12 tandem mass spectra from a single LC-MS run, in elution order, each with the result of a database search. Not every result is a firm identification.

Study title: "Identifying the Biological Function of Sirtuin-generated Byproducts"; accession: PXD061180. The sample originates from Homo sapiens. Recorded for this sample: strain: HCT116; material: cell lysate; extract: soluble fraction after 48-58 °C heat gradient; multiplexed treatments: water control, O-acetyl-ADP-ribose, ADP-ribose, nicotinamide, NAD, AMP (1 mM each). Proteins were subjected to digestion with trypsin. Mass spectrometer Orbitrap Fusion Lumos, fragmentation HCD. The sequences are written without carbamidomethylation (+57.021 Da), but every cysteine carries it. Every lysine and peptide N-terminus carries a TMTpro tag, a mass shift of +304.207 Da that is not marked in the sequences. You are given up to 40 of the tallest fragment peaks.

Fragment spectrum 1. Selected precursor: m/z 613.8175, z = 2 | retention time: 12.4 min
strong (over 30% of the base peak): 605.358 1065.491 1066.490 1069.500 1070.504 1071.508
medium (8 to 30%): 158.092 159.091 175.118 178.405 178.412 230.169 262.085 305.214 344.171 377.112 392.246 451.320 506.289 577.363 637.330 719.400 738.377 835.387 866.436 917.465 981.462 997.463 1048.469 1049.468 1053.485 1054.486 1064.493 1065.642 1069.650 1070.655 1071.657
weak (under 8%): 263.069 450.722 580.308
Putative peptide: SGMGTQWR
Reliability: fairly high
Alternatives: -
Modified residues: only the fixed ones | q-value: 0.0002
Peak assignments:
866.44 → b6
175.12 → y1
344.17 → y2-NH3
159.09 → Imm-W
305.21 → intact tag
738.38 → b5
835.39 → y7
637.33 → b4
392.25 → b1
158.09 → y1-NH3
580.31 → b3

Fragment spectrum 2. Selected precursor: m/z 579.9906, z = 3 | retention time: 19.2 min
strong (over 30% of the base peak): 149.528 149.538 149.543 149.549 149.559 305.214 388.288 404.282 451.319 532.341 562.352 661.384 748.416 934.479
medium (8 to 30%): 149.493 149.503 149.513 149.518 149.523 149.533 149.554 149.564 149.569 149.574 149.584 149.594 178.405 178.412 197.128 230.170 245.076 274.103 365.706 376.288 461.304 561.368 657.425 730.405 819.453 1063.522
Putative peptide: VQESADELQ[Ammonia-loss]K
Reliability: medium
Alternatives: -
Peak assignments:
562.35 → y2
404.28 → b1
532.34 → b2
661.38 → b3
451.32 → y1
305.21 → intact tag
934.48 → b6
748.42 → b4
1063.52 → b7
730.41 → b4-H2O
819.45 → b5
245.08 → internal DE
657.43 → y3-H2O
274.10 → internal SAD
376.29 → a1

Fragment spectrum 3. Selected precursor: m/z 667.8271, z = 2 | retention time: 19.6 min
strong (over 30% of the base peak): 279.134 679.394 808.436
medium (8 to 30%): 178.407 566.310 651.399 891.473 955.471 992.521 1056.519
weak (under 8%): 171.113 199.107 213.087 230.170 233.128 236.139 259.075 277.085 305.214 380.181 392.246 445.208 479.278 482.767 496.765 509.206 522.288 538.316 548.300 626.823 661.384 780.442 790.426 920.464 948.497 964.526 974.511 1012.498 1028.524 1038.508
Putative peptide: SSSLEM[Oxidation]TPY
Reliability: high
Alternatives: -
Modified residues: oxidation on M6 | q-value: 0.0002
Peak assignments:
279.13 → y2
808.44 → b5
679.39 → b4
566.31 → b3
955.47 → b6
891.47 → b6-CH4SO
1056.52 → b7
992.52 → b7-CH4SO
651.40 → a4
1028.52 → a7
380.18 → y3
780.44 → a5
392.25 → b1
548.30 → b3-H2O
277.09 → internal EM[Oxidation]
661.38 → b4-H2O
479.28 → b2
1038.51 → b7-H2O
259.08 → internal EM[Oxidation]-H2O
538.32 → a3
305.21 → intact tag
509.21 → y4-H2O
199.11 → internal TP
790.43 → b5-H2O
171.11 → internal TP-CO

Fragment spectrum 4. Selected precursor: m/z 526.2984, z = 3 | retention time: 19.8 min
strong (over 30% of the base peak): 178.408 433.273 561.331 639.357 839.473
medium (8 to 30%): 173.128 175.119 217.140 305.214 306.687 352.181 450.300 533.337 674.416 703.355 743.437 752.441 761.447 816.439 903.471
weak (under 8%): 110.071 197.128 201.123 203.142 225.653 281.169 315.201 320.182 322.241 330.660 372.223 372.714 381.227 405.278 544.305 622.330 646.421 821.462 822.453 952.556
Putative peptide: QQISLAT[Dehydrated]QM[Oxidation]VR
Reliability: fairly high
Alternatives: -
Modified residues: dehydration on T7 and oxidation on M9 | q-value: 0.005
Peak assignments:
561.33 → b2
433.27 → b1
839.47 → y8-CH4SO
639.36 → y6-CH4SO
752.44 → y7-CH4SO
703.36 → y6
903.47 → y8
305.21 → intact tag
816.44 → y7
761.45 → b4
533.34 → a2
743.44 → b4-H2O
173.13 → internal IS-CO
674.42 → b3
352.18 → y6++
175.12 → y1
544.31 → b2-NH3
405.28 → a1
952.56 → y9-CH4SO
320.18 → y6-CH4SO++
201.12 → internal IS
646.42 → a3

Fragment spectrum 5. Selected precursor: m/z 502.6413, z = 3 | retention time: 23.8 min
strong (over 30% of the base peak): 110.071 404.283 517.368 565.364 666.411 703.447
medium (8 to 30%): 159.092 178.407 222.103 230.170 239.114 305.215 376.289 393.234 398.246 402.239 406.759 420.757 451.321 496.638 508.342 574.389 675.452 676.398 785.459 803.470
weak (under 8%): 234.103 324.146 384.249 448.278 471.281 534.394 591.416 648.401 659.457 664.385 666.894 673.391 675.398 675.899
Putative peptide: VLWHTGGK
Reliability: high
Alternatives: -
Modified residues: only the fixed ones | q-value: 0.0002
Peak assignments:
517.37 → b2
110.07 → Imm-H
565.36 → y3
666.41 → y4
703.45 → b3
404.28 → b1
159.09 → Imm-W
496.64 → parent-H2O+++
675.45 → a3
393.23 → y5-H2O++
508.34 → y2
803.47 → y5
376.29 → a1
785.46 → y5-H2O
420.76 → b4++
451.32 → y1
305.22 → intact tag
402.24 → y5++
239.11 → internal HT
471.28 → b5++
648.40 → y4-H2O
324.15 → internal WH

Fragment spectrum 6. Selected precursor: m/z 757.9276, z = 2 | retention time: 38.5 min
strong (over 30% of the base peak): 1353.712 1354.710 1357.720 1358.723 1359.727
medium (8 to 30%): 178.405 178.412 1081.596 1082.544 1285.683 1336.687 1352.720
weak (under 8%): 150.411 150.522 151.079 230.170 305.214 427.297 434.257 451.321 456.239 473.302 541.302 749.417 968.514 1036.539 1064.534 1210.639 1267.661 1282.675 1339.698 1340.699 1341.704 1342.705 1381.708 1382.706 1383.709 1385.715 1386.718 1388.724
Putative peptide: no reliable match

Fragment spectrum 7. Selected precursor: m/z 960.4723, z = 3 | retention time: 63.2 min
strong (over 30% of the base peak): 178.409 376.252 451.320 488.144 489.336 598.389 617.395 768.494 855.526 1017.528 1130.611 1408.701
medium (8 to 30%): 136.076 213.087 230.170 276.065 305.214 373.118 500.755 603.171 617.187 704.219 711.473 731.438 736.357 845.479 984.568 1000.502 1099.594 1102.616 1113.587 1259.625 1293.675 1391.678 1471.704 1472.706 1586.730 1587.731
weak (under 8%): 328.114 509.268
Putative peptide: ALQNNDGLYDPDCDESGLFK
Reliability: high
Alternatives: -
Modified residues: only the fixed ones | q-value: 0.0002
Peak assignments:
598.39 → y2
451.32 → y1
1408.70 → b10
1017.53 → b7
1130.61 → b8
768.49 → y4
617.40 → b3
855.53 → y5
489.34 → b2
376.25 → b1
488.14 → internal DPDC
1472.71 → y10 13C
1471.70 → y10
1293.68 → b9
711.47 → y3
731.44 → b4
1102.62 → a8
617.19 → internal PDCDE
213.09 → internal DP
984.57 → y6
136.08 → Imm-Y
373.12 → internal PDC
1391.68 → b10-NH3
845.48 → b5
1099.59 → y7
736.36 → y10++
1587.73 → y11 13C
276.07 → internal DC
1259.63 → y8
1586.73 → y11
305.21 → intact tag
1000.50 → b7-NH3
1113.59 → b8-NH3
704.22 → internal PDCDES
328.11 → internal DPD

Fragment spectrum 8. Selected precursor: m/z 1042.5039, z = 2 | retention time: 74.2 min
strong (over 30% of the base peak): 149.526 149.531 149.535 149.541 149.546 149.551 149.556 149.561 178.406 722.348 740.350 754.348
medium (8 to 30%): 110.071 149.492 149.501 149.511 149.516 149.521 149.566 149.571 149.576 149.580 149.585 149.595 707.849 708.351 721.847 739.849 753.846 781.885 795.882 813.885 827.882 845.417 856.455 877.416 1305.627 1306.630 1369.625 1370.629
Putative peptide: TM[Oxidation]VGFGPEDDHFVAEL
Reliability: low
Alternatives: -
Peak assignments:
754.35 → b11++ 13C
110.07 → Imm-H
753.85 → b11++
1370.63 → b10 13C
1306.63 → b10-CH4SO 13C
1369.63 → b10
1305.63 → b10-CH4SO
856.46 → b5

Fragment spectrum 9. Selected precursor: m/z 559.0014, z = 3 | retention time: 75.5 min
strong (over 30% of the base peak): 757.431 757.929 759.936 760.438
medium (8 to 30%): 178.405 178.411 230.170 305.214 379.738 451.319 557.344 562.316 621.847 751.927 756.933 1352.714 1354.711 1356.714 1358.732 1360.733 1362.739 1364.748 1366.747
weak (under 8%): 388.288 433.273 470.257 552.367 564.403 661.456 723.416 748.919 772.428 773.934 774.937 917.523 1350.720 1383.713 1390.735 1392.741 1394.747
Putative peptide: no confident match

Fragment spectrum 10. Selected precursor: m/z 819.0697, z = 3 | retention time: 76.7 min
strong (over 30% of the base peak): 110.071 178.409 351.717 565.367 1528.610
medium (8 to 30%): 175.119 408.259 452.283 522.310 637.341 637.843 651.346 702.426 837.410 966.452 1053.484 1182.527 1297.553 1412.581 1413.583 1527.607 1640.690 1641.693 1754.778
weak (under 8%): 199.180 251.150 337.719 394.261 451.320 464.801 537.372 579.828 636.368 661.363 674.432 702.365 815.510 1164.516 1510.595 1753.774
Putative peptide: FIHLLDDDESEGEEFTVR
Reliability: high
Alternatives: -
Modified residues: only the fixed ones | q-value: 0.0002
Peak assignments:
351.72 → b3++
565.37 → b2
110.07 → Imm-H
1528.61 → y13 13C
1641.69 → y14 13C
837.41 → y7
1527.61 → y13
408.26 → b4++
702.43 → b3
1053.48 → y9
452.28 → b1
1640.69 → y14
1413.58 → y12 13C
1297.55 → y11
637.84 → b8++ 13C
1182.53 → y10
1412.58 → y12
175.12 → y1
637.34 → b8++
966.45 → y8
651.35 → y5
1754.78 → y15 13C
579.83 → b7++
815.51 → b4
1164.52 → y10-H2O
674.43 → a3
1753.77 → y15
251.15 → internal IH
537.37 → a2
464.80 → b5++

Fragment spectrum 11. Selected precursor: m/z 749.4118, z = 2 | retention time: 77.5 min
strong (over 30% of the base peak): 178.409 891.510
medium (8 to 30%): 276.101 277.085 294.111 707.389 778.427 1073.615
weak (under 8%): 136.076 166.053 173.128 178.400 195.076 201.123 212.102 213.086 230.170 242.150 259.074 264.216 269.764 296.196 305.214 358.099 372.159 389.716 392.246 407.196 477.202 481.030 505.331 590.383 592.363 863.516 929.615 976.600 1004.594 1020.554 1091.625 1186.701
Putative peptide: SLSDALISLQM[Oxidation]
Reliability: high
Alternatives: -
Modified residues: oxidation on M11 | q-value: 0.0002
Peak assignments:
891.51 → b6
778.43 → b5
277.09 → y2-NH3
276.10 → y2-H2O
707.39 → b4
1073.62 → b8-H2O
294.11 → y2
1004.59 → b7
1091.63 → b8
863.52 → a6
173.13 → internal LS-CO
166.05 → y1
392.25 → b1
242.15 → internal LQ
201.12 → internal LS
505.33 → b2
1186.70 → b9-H2O
407.20 → y3
976.60 → a7
477.20 → y4-NH3
305.21 → intact tag
592.36 → b3

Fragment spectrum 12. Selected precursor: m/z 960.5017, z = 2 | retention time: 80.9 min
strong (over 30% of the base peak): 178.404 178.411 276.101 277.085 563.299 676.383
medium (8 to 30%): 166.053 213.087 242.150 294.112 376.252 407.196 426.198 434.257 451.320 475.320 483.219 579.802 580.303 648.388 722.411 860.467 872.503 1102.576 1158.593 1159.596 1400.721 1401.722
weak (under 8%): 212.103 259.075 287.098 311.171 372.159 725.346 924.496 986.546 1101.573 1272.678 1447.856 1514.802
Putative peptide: EEIPVNDGIELLQM[Oxidation]
Reliability: high
Alternatives: -
Modified residues: oxidation on M14 | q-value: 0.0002
Peak assignments:
676.38 → b3
563.30 → b2
277.09 → y2-NH3
276.10 → y2-H2O
872.50 → b5
1159.60 → b8 13C
294.11 → y2
1158.59 → b8
242.15 → internal LQ
648.39 → a3
426.20 → internal PVND
483.22 → internal PVNDG
166.05 → y1
1102.58 → b7 13C
407.20 → y3
434.26 → b1
1400.72 → b10
1101.57 → b7
287.10 → internal NDG
986.55 → b6
311.17 → internal PVN